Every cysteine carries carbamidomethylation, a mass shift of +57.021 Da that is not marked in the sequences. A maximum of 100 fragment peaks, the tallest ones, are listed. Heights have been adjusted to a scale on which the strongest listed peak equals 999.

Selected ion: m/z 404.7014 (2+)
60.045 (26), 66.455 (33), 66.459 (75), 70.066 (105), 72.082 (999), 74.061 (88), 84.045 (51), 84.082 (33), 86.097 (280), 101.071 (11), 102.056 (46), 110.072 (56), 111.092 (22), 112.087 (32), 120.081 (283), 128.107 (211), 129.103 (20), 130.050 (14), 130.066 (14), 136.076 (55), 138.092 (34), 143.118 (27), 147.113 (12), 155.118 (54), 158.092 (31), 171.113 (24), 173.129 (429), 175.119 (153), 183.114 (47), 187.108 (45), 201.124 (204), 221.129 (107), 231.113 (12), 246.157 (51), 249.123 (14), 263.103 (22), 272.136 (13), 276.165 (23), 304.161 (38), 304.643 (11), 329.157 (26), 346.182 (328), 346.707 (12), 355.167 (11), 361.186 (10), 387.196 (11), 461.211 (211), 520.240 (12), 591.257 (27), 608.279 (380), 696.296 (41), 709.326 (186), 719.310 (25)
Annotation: y1 = 175.119 | y3 = 346.182 | y4 = 461.211 | y5 = 608.279 | y5(2+) = 304.643 | y6 = 709.326 | y6(2+) = 355.167 | b2 = 201.124 | b5 = 520.240 | y1-17 = 158.092 | y2-17 = 272.136 | y3-17 = 329.157 | y5-17 = 591.257 | b2-18 = 183.114 | a2 = 173.129 | internal-TF-28 = 221.129 | internal-TF-18 = 231.113 | internal-TF = 249.123 | internal-FD = 263.103 | imm V = 72.082 | imm T = 74.061 | imm R-17 = 112.087 | imm F = 120.081
Candidate peptides: {"VTFDGNR": 0.99}
Elemental formula: C34H53N11O12
Mass error: +0.9 ppm
Cleavages seen: 6 of 6
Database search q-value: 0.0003
Protein: Extracellular solute-binding protein, family 5 (Pden_1248, A1B1F9)
Residues: 153-159
Organism: Paracoccus denitrificans

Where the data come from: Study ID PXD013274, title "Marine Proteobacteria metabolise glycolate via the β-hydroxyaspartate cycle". The sample was prepared from Paracoccus denitrificans PD1222. Conditions of this sample: strain: PD1222; material: cells; time: mid-exponential phase; extract: SDS lysate, tryptic peptides (SP3). The protease here was trypsin. Instrument for these spectra: Q Exactive.